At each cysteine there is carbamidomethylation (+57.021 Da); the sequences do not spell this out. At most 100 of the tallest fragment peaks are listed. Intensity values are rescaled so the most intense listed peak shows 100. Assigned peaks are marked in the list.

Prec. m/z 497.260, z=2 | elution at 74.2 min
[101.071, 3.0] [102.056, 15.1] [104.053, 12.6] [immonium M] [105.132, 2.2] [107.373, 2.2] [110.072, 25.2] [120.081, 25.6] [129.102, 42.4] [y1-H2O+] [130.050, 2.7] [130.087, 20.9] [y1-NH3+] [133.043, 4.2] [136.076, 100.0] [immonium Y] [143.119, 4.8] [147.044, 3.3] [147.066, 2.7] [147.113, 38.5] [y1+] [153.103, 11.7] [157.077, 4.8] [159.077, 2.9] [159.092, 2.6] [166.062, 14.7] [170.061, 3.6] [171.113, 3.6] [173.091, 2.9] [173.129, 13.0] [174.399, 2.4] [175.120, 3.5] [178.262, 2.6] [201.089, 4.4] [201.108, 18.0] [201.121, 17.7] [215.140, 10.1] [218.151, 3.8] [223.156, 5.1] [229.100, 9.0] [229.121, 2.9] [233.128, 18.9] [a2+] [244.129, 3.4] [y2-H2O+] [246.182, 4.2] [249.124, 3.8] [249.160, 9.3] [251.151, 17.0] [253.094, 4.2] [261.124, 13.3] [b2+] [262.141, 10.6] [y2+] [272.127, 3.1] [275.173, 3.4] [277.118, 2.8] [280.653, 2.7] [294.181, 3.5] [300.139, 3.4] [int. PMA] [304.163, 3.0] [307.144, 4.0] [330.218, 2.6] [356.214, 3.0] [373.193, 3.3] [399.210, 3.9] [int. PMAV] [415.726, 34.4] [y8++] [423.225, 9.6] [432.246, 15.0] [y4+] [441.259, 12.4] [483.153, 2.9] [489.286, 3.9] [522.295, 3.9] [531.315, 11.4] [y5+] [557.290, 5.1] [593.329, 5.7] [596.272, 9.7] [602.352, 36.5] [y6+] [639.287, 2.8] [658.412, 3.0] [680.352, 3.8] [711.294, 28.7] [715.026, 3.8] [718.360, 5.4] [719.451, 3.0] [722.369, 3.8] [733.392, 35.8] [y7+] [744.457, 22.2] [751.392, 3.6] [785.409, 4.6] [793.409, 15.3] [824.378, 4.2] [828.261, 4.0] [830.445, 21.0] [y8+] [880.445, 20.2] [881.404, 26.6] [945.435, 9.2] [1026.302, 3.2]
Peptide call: YPMAVGLN[+0.9840]K
Confidence in the match: 99%
Modified residues: deamidation on N8
Elemental formula: C45H72N10O13S
Theoretical neutral mass: 992.5001 Da
Intensity explained: 45%
Bonds covered: 7 of 8
Protein: Large ribosomal subunit protein eL36 (RPL36, Q9Y3U8)
Taxon: Homo sapiens

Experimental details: organism=Homo sapiens. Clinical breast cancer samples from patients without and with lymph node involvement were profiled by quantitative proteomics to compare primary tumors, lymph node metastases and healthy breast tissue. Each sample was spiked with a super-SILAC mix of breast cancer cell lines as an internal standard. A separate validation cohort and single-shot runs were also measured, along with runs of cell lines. Protein cleavage by trypsin. Fragmentation was carried out by HCD.